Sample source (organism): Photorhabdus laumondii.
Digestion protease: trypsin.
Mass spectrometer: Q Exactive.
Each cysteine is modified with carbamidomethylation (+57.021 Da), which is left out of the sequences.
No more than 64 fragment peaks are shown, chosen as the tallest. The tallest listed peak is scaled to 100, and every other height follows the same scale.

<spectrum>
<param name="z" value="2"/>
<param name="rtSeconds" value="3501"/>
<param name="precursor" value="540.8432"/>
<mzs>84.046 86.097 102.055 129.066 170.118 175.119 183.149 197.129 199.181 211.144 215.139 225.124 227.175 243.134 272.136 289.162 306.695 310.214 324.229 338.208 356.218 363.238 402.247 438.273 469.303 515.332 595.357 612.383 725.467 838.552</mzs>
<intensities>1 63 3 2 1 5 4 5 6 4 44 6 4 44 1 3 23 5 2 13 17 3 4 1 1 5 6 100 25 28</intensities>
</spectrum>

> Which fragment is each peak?
612.38 [y5], 86.10 [imm L/I], 243.13 [b2], 215.14 [a2], 838.55 [y7], 725.47 [y6], 306.70 [y5++], 356.22 [b3], 338.21 [b3-H2O], 199.18 [int(II-CO)], 595.36 [y5-NH3], 225.12 [b2-H2O], 175.12 [y1], 515.33 [y4], 402.25 [y3], 227.18 [int(II)], 211.14 [int(LP)], 183.15 [int(LP-CO)], 289.16 [y2], 102.06 [a1], 363.24 [y6++], 324.23 [int(ILP)], 272.14 [y2-NH3], 438.27 [int(PLIN)], 84.05 [imm E-H2O], 469.30 [b4]

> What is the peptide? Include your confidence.
EIILPLINR
Estimated confidence: 99%

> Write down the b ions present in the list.
b2, b3 and b4.